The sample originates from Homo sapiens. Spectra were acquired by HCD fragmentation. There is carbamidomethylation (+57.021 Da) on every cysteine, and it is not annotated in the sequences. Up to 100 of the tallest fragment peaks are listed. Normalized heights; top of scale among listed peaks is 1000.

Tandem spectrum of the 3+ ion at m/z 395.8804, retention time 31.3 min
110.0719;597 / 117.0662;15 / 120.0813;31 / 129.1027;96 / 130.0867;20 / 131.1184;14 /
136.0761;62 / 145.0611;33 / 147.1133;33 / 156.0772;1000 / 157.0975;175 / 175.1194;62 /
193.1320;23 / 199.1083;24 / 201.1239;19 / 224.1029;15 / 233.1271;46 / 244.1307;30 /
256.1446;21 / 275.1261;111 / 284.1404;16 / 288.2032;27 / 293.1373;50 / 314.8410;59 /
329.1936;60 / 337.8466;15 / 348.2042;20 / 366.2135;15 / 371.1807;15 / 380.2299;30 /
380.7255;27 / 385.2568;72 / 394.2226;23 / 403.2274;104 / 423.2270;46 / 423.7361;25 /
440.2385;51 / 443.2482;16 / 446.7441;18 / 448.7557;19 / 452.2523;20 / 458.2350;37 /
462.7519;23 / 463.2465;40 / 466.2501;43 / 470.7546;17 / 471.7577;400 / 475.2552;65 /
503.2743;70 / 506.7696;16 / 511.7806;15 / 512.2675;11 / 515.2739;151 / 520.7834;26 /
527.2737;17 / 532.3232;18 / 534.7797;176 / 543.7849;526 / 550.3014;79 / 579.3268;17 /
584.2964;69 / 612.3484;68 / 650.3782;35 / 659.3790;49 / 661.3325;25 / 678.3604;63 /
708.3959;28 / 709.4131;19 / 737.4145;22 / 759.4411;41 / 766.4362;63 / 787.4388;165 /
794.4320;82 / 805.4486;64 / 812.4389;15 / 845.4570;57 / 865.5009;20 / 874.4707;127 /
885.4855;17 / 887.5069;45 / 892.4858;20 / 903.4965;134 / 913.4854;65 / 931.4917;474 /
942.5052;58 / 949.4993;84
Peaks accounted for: 156.0772 [y1], 293.1373 [y2], 503.2743 [y4], 659.3790 [y5], 845.4570 [y6], 423.2270 [y6++], 942.5052 [y7], 471.7577 [y7++], 314.8410 [y7+++], 515.2739 [y8++], 543.7849 [y9++], 157.0975 [b2], 244.1307 [b3], 275.1261 [y2-H2O], 463.2465 [y7-NH3++], 534.7797 [y9-H2O++], 129.1027 [a2], 117.0662 [int(GS-CO)], 145.0611 [int(GS)], 256.1446 [int(PW-CO)], 284.1404 [int(PW)], 348.2042 [int(PLH)], 440.2385 [int(PWR)], 527.2737 [int(SPWR)], 650.3782 [int(PWRPL)], 787.4388 [int(PWRPLH)], 110.0719 [Imm-H]
Peptide matches:
1) VGSPWRPLHH - 99%
Mods: none; Precursor mass error: -0.8 ppm; Intensity explained: 60%; Observed mass: 1184.619 Da; Stretches of unproven order: P7-L8